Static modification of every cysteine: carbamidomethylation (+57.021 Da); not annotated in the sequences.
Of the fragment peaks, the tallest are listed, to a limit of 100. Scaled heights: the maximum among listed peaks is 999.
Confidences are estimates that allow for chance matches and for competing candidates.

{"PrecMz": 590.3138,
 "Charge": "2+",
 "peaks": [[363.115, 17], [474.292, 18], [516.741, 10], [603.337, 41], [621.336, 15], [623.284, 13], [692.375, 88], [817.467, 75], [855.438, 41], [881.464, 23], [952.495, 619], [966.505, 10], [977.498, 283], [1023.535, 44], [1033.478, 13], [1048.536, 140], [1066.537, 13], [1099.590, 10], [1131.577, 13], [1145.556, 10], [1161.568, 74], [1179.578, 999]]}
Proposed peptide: LNPYAK(hib)TMR
ID confidence: fairly high, 85%
Other possibilities: anything else (very low, 15%)
Elemental formula: C52H86N14O15S; Calculated monoisotopic mass: 1178.6118 Da; Precursor error: +1.1 ppm; Share of listed intensity explained: 37%; Protein: Large ribosomal subunit protein uL4 (Rpl4, Q9D8E6); Location: 328-336; Species: Mus musculus; Order not shown by the fragments: K6-R9
Fragment assignments:
y4-H2O	603.337
y4	621.336
y5	692.375
y6	855.438
y7	952.495
y8-H2O	1048.536
y8	1066.537

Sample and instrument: The sample is from Mus musculus. Sample conditions: material: kidney. Peptides were produced with trypsin as the protease. MS instrument: timsTOF Pro. Fragments with a clear isotope pattern were recalculated as singly charged ions.